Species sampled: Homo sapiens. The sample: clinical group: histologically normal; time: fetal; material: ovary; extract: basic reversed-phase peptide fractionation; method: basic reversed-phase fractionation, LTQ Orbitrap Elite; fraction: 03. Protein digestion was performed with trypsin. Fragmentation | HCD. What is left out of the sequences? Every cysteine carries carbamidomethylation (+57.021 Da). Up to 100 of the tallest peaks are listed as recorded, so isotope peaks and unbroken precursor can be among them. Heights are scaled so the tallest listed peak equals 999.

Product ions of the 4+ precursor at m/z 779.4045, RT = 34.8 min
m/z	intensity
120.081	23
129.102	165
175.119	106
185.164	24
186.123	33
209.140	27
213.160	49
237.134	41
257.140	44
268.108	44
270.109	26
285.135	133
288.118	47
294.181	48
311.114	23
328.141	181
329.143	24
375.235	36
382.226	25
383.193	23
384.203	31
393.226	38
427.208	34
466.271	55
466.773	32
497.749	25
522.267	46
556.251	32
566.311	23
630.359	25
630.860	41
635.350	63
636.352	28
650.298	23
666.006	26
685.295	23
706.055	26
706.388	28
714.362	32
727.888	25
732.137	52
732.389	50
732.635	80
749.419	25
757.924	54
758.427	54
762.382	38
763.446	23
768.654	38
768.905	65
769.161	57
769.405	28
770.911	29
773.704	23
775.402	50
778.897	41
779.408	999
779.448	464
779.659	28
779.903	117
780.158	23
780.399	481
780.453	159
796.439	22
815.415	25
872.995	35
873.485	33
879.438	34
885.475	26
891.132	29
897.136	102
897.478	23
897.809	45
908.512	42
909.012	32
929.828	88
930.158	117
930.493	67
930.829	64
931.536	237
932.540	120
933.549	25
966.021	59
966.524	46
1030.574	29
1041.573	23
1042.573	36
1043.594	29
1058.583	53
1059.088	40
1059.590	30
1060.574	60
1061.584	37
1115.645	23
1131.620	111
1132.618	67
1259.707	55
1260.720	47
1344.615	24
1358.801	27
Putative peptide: (+43.01)-FHVEEEGKGKDASGNKVKAEPAKIEAFR
Confidence: 99%
Elemental formula: C136H216N40O44
Explained intensity: 51%
Source protein: Phosphoglycerate kinase 1 (PGK1, P00558)
Location: 124-151
Order taken from the database: F1-H2, E6-K8, G9-K10, S13-V17, P21-A22, A26-F27
Fragment annotation: 779.408 = precursor(4+), 931.536 = y8, 328.141 = b2, 932.540 = y8 isotope, 930.158 = y26(3+) isotope, 1131.620 = y10, 175.119 = y1, 929.828 = y26(3+), 1132.618 = y10 isotope, 930.493 = y26(3+) 2nd isotope, 930.829 = y26(3+) 3rd isotope, 635.350 = y5, 1060.574 = y9, 966.021 = y18(2+), 1259.707 = y11, 466.271 = y8(2+), 1058.583 = y20(2+), 1260.720 = y11 isotope, 522.267 = y4, 966.524 = y18(2+) isotope, 908.512 = y17(2+), 237.134 = internal-HV, 1059.088 = y20(2+) isotope, 393.226 = y3, 1061.584 = y9 isotope, 1042.573 = y9-18, 872.995 = y16(2+), 427.208 = b3, 186.123 = internal-GK, 466.773 = y8(2+) isotope, 909.012 = y17(2+) isotope, 556.251 = b4, 1059.590 = y20(2+) 2nd isotope, 779.659 = precursor(4+) isotope, 636.352 = y5 isotope, 706.388 = y20(3+) isotope, 209.140 = internal-HV-28, 706.055 = y20(3+), 382.226 = y6(2+), 630.359 = y11(2+), 933.549 = y8 2nd isotope, 329.143 = b2 isotope, 566.311 = y10(2+), 120.081 = immonium F, 763.446 = y6, 685.295 = b5, 650.298 = b11(2+)